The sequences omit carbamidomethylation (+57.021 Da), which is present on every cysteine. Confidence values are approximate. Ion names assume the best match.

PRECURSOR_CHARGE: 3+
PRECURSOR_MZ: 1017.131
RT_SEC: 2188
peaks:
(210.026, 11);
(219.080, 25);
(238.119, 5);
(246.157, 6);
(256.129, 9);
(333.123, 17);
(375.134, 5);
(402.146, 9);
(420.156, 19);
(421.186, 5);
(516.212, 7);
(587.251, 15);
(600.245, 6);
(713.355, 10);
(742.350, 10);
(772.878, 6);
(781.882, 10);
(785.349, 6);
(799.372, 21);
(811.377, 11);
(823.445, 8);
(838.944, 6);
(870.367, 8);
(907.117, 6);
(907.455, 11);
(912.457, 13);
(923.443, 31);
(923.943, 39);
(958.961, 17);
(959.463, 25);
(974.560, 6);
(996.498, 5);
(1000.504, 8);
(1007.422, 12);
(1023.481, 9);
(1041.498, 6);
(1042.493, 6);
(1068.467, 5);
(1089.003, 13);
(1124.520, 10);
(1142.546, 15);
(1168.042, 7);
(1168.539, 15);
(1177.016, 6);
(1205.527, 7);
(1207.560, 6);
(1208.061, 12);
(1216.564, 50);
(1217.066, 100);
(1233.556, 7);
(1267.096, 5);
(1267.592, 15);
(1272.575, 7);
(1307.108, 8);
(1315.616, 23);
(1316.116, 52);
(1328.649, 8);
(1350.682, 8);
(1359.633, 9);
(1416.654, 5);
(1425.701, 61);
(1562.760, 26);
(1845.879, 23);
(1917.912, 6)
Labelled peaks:
y2: 246.16
y6: 742.35
y7: 799.37
y8: 912.46
y9: 1041.50
y10: 1142.55
y12: 1328.65
y13: 1425.70
y13(2+): 713.36
y14: 1562.76
y14(2+): 781.88
y17: 1845.88
y17(2+): 923.44
y18(2+): 958.96
y19(2+): 1023.48
y20(2+): 1089.00
y21(2+): 1124.52
y22(2+): 1168.04
y23(2+): 1216.56
y24(2+): 1267.10
y25(2+): 1315.62
b2: 219.08
b3: 333.12
b4: 420.16
y14-18(2+): 772.88
y23-18(2+): 1207.56
y23-17(2+): 1208.06
y25-17(2+): 1307.11
b4-18: 402.15
b6-18: 600.25
internal PSA-18: 238.12
internal PSA: 256.13
internal PADH: 421.19
internal PSAME: 516.21
internal PSAMEA: 587.25
y17(2+)+i: 923.94
y18(2+)+i: 959.46
y9+i: 1042.49
y22(2+)+i: 1168.54
y23(2+)+i: 1217.07
y24(2+)+i: 1267.59
y25(2+)+i: 1316.12
Sequences that fit: {"SMNSPTPSAMEAPADHPSVTELGPHMMAR": "99%"}
Chemical formula: C126H201N37O43S4; Calculated monoisotopic mass: 3048.3562 Da; Intensity explained: 83%; Bond coverage: 20 of 28; Neutral mass: 3048.371 Da; Order not shown by the fragments: S1-M2, P13-D15, S18-V19, P24-M27, A28-R29

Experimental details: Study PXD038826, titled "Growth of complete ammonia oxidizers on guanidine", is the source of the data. Sample origin: Candidatus Nitrospira inopinata. Proteolysis: trypsin. Peptides were fragmented with HCD and the spectra were recorded on Q Exactive HF.